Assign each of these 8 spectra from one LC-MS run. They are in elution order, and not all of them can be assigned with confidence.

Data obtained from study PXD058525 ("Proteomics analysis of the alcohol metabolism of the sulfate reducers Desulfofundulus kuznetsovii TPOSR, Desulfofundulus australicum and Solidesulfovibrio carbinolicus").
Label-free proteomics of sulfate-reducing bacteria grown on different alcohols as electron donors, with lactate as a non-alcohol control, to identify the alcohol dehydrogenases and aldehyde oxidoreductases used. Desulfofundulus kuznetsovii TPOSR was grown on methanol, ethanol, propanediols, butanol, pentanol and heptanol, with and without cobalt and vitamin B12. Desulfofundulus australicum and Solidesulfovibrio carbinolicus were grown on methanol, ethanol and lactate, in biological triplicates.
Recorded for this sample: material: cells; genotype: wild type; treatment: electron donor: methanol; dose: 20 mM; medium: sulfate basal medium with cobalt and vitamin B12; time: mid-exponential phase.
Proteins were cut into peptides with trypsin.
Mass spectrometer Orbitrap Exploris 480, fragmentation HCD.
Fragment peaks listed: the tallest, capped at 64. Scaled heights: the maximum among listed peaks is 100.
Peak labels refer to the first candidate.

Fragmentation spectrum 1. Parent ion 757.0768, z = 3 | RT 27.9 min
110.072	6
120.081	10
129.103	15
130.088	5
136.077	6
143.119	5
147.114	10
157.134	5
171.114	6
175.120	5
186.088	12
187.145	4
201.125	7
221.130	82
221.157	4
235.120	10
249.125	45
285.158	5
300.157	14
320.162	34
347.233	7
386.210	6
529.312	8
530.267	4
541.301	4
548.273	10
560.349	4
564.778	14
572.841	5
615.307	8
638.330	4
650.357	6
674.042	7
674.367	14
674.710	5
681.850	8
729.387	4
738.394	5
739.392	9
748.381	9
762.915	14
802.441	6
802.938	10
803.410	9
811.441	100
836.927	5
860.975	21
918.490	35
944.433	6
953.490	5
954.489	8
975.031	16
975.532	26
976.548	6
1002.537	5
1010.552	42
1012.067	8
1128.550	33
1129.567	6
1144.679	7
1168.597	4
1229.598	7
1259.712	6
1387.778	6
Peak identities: y14++ = 811.441; a2+ = 221.130; b2+ = 249.125; y18++ = 1010.552; y16++ = 918.490; b3+ = 320.162; y17++ isotope = 975.532; y15++ = 860.975; y17++ = 975.031; y1-H2O+ = 129.103; y13++ = 762.915; internal-ALD = 300.157; y1+ = 147.114; imm(F) = 120.081; b5+ = 548.273; internal-PH = 235.120; y14-H2O++ isotope = 802.938; internal-SI = 201.125; y18+++ = 674.042; y10+ = 1144.679; y3+ = 347.233; y17+++ = 650.357; y11+ = 1259.712; imm(H) = 110.072; y14-H2O++ = 802.441; y10++ = 572.841; y1-NH3+ = 130.088; y5+ = 560.349; b5-H2O+ = 530.267
Call: TFALDVPHQDVITRDNVSIK via the M+1 peak (confidence 0.99)

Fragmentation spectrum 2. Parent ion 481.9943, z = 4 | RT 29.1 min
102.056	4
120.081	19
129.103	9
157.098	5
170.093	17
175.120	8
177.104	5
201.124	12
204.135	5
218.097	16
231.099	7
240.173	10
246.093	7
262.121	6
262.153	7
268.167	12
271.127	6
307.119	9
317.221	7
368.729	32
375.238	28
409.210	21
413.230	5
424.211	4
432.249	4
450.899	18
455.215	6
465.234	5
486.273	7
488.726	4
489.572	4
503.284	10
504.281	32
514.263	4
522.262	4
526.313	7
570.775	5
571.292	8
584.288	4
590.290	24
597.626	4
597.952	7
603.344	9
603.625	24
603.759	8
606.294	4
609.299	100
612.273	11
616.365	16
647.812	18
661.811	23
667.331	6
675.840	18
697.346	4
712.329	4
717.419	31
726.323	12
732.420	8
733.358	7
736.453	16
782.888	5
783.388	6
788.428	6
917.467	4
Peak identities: y17+++ = 609.299; y4+ = 504.281; y3+ = 375.238; y16+++ = 590.290; b13++ = 661.811; imm(F) = 120.081; y12+++ = 450.899; y12++ = 675.840; internal-LS = 201.124; internal-PLG = 268.167; y5+ = 603.344; a2+ = 129.103; y1+ = 175.120; y15+++ = 571.292; y2+ = 262.153; y13++ = 733.358; y4-H2O+ = 486.273; y12-NH3++ = 667.331; y7+ = 788.428; y14++ isotope = 783.388; internal-GGF = 262.121; b2+ = 157.098; y10++ = 570.775; y14++ = 782.888; imm(E) = 102.056; y14+++ = 522.262
Call: VGGFVDPLGKEGQVELSR and a calcium ion in place of two protons (+37.947 Da), position not fixed by the fragments (confidence 0.90)

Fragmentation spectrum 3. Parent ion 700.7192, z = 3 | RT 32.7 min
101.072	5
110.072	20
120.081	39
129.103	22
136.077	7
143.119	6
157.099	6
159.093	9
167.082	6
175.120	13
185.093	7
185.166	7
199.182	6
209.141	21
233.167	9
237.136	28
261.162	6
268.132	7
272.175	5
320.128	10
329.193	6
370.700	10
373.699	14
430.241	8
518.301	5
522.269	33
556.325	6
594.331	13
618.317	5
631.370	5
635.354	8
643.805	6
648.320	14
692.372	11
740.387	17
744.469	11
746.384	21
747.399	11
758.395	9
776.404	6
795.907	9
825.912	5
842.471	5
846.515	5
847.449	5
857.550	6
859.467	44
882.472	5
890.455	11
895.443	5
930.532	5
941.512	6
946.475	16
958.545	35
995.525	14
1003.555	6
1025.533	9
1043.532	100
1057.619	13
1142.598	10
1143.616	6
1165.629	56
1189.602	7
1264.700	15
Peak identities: y9+ = 1043.532; b7+ = 859.467; imm(F) = 120.081; b8+ = 958.545; y9++ = 522.269; b6+ = 746.384; y8+ = 946.475; b6++ = 373.699; y1+ = 175.120; b9+ = 1057.619; y10+ = 1142.598; y6+ = 758.395; imm(W) = 159.093; y9-H2O+ = 1025.533; b7++ = 430.241; internal-PS = 185.093; internal-PS-H2O = 167.082; internal-PS-CO = 157.099; y5+ = 556.325; b8-NH3+ = 941.512; y3+ = 329.193; imm(Q) = 101.072; y2+ = 272.175; b5+ = 618.317
Call: KIDNFQLVVPSTW[Oxidation]NLGPR (confidence 0.75)

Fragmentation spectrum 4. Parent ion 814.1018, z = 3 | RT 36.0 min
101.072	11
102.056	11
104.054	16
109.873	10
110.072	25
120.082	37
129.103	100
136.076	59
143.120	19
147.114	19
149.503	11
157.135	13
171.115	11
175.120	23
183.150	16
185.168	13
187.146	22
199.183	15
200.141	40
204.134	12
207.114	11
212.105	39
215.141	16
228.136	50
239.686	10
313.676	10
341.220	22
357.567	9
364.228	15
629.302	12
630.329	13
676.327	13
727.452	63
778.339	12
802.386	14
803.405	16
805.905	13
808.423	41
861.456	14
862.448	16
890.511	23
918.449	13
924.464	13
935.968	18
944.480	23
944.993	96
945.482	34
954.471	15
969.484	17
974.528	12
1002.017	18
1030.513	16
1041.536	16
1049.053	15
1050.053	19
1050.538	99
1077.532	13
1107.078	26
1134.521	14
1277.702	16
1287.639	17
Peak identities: y18++ = 1050.538; y16++ = 944.993; y7+ = 727.452; imm(Y) = 136.076; b2+ = 228.136; parent-NH3+++ = 808.423; a2+ = 200.141; internal-PN = 212.105; y19++ = 1107.078; y1+ = 175.120; y8+ = 890.511; b3+ = 341.220; y17++ = 1002.017; y16-H2O++ = 935.968; y14++ = 803.405; y18-H2O++ = 1041.536; y7++ = 364.228; y11-NH3++ = 630.329; imm(E) = 102.056; a1+ = 101.072
Call: QVLPNPWDN[Deamidated]VEEKYPVGSIVR (confidence 0.60); QVLPNPWDNVEEKYPVGSIVR via the M+1 peak (confidence 0.05); QVLPN[Deamidated]PWDNVEEKYPVGSIVR (confidence 0.05)

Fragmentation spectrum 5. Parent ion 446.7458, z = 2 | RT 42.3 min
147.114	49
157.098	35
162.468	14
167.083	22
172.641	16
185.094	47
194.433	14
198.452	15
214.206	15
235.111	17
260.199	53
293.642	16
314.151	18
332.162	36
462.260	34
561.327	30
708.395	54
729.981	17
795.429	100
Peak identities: y7+ = 795.429; y6+ = 708.395; y2+ = 260.199; y1+ = 147.114; b2+ = 185.094; b3+ = 332.162; a2+ = 157.098; y4+ = 462.260; y5+ = 561.327; b2-H2O+ = 167.083; b3-H2O+ = 314.151; internal-SF = 235.111
Call: PSFVSDIK (confidence 0.99)

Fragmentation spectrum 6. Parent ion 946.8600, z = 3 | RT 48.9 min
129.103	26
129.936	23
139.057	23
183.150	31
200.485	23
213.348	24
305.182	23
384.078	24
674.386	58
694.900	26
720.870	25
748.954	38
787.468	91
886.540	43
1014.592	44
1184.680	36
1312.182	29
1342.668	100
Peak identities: b12+ = 1342.668; y7+ = 787.468; y6+ = 674.386; y9+ = 1014.592; y8+ = 886.540
Call: LLADERAPFEAEPLTGLQVLGVLETR via the M+1 peak (confidence 0.60)

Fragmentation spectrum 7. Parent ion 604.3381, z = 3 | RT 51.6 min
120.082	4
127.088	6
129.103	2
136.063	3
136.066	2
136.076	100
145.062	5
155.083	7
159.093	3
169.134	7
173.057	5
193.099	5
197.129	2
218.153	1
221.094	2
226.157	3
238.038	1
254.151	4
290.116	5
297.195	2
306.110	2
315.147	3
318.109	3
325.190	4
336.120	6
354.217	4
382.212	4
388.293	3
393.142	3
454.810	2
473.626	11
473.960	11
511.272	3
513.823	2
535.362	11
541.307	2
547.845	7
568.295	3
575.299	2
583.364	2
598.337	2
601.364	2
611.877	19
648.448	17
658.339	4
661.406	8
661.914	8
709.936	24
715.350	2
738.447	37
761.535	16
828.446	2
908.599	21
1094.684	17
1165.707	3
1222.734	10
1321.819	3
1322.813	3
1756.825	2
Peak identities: imm(Y) = 136.076; y13++ = 738.447; y12++ = 709.936; y7+ = 908.599; y10++ = 611.877; y5+ = 648.448; y8+ = 1094.684; y6+ = 761.535; y4+ = 535.362; y10+ = 1222.734; y11++ = 661.406; internal-GP = 155.083; internal-PV-CO = 169.134; y8++ = 547.845; b3+ = 336.120; internal-GP-CO = 127.088; internal-GY-CO = 193.099; a2+ = 145.062; b2+ = 173.057; internal-PVGA = 325.190; internal-GPV = 254.151; imm(F) = 120.082; internal-PVGAWF = 658.339; imm(W) = 159.093; b4+ = 393.142; internal-GAW = 315.147; y9+ = 1165.707; b3-H2O+ = 318.109; internal-PVGAW = 511.272; y3+ = 388.293; y11+ = 1321.819; y11+ isotope = 1322.813; internal-PV = 197.129; y9++ = 583.364; internal-GY = 221.094; parent-H2O+++ = 598.337; y7++ = 454.810; y1-H2O+ = 129.103; y2+ = 218.153
Call: DGYGPVGAWFLLFK[Trimethyl]AK (confidence 0.90)

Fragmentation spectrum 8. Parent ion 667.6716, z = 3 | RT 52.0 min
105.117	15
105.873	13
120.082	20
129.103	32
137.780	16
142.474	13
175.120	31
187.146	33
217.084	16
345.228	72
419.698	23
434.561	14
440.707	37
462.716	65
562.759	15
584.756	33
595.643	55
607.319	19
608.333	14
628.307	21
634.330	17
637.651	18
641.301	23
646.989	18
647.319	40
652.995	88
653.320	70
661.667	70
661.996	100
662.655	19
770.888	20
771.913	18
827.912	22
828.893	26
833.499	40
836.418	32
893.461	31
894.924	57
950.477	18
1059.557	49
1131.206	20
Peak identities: parent-NH3+++ = 661.996; y3+ = 345.228; parent-H2O+++ = 661.667; y15+++ = 595.643; y7+ = 833.499; b10++ = 584.756; y14++ = 836.418; y1+ = 175.120; b14++ = 828.893; b11++ = 641.301; y14-NH3++ = 827.912; imm(F) = 120.082; y13++ = 770.888; y5+ = 607.319; y16++ = 950.477; b2+ = 217.084
Call: TDLMGLVREDLIFDLGR + a potassium ion in place of a proton (+37.956 Da) (site open) (confidence 0.90)